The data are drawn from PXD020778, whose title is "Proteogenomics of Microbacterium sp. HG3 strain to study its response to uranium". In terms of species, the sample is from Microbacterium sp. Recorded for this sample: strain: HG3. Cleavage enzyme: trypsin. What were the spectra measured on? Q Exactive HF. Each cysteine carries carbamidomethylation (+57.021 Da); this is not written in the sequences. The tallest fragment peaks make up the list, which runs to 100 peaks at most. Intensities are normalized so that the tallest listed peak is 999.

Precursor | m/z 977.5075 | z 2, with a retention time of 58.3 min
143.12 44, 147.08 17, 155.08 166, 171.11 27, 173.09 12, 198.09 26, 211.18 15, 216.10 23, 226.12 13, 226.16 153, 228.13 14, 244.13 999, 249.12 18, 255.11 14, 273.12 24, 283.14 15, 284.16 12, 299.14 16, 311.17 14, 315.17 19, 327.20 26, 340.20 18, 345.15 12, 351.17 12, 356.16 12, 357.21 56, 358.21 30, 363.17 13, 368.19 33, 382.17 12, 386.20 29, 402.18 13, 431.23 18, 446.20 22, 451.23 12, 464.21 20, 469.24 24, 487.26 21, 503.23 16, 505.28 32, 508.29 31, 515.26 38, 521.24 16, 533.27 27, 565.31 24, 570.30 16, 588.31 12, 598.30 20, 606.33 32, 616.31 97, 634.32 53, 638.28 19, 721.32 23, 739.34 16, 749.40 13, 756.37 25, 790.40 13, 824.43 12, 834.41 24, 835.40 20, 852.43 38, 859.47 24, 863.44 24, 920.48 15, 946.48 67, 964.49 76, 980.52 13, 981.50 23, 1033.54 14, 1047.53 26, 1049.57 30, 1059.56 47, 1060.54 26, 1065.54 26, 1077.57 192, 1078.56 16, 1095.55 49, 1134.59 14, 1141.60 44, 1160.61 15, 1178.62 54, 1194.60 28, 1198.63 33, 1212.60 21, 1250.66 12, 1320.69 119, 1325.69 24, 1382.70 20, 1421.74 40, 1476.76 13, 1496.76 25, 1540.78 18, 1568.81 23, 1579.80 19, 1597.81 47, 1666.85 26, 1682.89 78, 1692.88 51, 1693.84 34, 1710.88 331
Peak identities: 147.08 = y2; 244.13 = y3; 357.21 = y4; 1095.55 = y12; 1320.69 = y14; 1421.74 = y15; 1568.81 = y16; 171.11 = b2; 228.13 = b3; 315.17 = b4; 386.20 = b5; 533.27 = b6; 634.32 = b7; 859.47 = b9; 1141.60 = b12; 1198.63 = b13; 1382.70 = b15; 1496.76 = b16; 1597.81 = b17; 1710.88 = b18; 226.12 = y3-18; 368.19 = b5-18; 515.26 = b6-18; 616.31 = b7-18; 790.40 = b17-18(2+); 1692.88 = b18-18; 143.12 = a2; 358.21 = a5; 505.28 = a6; 606.33 = a7; 1682.89 = a18; 155.08 = internal-PG; 198.09 = internal-NT-18; 216.10 = internal-NT; 226.16 = internal-PK; 249.12 = internal-FT; 283.14 = internal-PGQ; 299.14 = internal-PSN; 327.20 = internal-TPK; 356.16 = internal-GPSN; 363.17 = internal-GSAF; 508.29 = internal-PKPGQ; 565.31 = internal-PKPGQG
Top candidate: GIGSAFTPKPGQGPSNTLPGA, 99%
PTMs: none; Chemical formula: C86H136N24O28; Theoretical neutral mass: 1952.9956 Da; Explained intensity: 68%; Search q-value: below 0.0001; Order not shown by the fragments: G1-I2, P8-K9, P10-Q12, P14-S15, G20-A21